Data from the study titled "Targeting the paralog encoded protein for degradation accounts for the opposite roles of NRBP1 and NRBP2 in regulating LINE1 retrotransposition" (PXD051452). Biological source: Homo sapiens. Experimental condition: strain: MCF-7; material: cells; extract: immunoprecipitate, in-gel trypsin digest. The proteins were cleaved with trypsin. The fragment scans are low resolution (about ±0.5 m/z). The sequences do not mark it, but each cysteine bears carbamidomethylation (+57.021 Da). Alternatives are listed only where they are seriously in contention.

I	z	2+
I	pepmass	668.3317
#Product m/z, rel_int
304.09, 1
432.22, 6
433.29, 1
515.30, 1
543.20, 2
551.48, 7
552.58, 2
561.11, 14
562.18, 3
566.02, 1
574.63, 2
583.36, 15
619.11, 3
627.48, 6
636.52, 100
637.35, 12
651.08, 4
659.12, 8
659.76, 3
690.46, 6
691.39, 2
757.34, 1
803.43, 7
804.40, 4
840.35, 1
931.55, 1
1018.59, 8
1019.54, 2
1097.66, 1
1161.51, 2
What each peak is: 304.09 is y2 +ER | 432.22 is y3 +K | 561.11 is y4 +E | 690.46 is y5 +E | 803.43 is y6 +L | 1018.59 is y8 +SQ | 583.36 is y9^2 +M[Oxidation] | 1161.51 is b10 | 515.30 is b5-18 | 757.34 is b7-18 | 433.29 is y3 13C | 562.18 is y4 13C | 691.39 is y5 13C | 804.40 is y6 13C | 1019.54 is y8 13C
Sequence: GLM[Oxidation]SQLEEKER
Assignment confidence: 0.99
PTMs: oxidation on M3 | Precursor mass error: -0.9 ppm | Precursor neutral mass: 1334.649 Da | Order taken from the database: G1-L2, S4-Q5